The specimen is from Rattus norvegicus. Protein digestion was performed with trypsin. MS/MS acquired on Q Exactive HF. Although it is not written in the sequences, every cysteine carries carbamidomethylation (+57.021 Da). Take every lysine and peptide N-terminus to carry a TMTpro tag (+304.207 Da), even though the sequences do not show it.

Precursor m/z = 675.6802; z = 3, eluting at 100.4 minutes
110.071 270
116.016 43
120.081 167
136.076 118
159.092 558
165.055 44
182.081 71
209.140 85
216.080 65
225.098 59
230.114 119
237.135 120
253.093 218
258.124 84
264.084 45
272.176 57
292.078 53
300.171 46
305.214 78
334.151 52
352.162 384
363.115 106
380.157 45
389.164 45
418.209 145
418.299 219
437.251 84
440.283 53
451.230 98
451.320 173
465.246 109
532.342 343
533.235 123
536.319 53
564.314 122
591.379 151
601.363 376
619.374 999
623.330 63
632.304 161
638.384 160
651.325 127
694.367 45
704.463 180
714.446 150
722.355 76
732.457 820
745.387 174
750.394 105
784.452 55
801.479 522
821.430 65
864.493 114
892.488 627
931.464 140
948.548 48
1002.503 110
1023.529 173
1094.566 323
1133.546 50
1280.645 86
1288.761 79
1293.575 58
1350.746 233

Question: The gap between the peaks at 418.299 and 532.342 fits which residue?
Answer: For a gap of 114.043, the match is asparagine (N), with residue mass 114.043.

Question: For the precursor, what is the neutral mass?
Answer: 2024.019 Da, calculated as (m/z − 1.00728) × 3.

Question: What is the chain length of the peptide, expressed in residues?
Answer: Residue count: 14.

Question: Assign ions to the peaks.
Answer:
- y1 +Y, 182.081
- y3 +HV, 418.209
- y4 +D, 533.235
- y5 +V, 632.304
- y6 +L, 745.387
- y7 +W, 931.464
- y8 +A, 1002.503
- y9 +M, 1133.546
- y10 +C, 1293.575
- b1 +L, 418.299
- b2 +N, 532.342
- b3 +S, 619.374
- b4 +L, 732.457
- b5 +C, 892.488
- b6 +M, 1023.529
- b7 +A, 1094.566
- b8 +W, 1280.645
- b3-H2O, 601.363
- b4-H2O, 714.446
- a3, 591.379
- a4, 704.463
- a5, 864.493
- internal HV-CO, 209.140
- internal DH-CO, 225.098
- internal HV, 237.135
- internal DH, 253.093
- internal AW, 258.124
- internal CM-CO, 264.084
- internal WL-CO, 272.176
- internal CM, 292.078
- internal WL, 300.171
- internal VDH, 352.162
- internal CMA, 363.115
- internal MAW, 389.164
- internal VDHV, 451.230
- internal LVDH, 465.246
- imm(H), 110.071
- imm(Y), 136.076
- imm(W), 159.092
- whole tag, 305.214

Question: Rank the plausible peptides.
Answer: LNSLCMAWLVDHVY
Confidence: 0.99

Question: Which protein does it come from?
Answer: Serine/threonine-protein phosphatase 2A 65 kDa regulatory subunit A beta isoform (Ppp2r1b, Q4QQT4), residues 455 to 468 (other genes whose proteins hold it: 2).